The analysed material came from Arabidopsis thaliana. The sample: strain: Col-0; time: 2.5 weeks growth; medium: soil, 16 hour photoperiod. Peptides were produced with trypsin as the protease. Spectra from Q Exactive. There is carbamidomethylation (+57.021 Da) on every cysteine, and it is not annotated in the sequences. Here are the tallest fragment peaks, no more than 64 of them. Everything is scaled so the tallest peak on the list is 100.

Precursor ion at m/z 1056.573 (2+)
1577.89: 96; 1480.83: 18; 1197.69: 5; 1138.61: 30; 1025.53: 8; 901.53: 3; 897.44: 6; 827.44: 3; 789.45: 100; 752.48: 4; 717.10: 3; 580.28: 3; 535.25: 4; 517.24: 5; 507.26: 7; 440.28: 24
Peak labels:
y4: 440.28
y7: 752.48
y11: 1197.69
y13: 1480.83
y14: 1577.89
y14++: 789.45
b6: 535.25
b6-H2O: 517.24
b9-H2O: 897.44
a6: 507.26
Peptide: ASGVGYPPWQAFVAQLPPVK (0.90)
Elemental formula: C102H150N24O25; Calculated monoisotopic mass: 2111.1204 Da; Backbone bonds with an ion: 5 of 19; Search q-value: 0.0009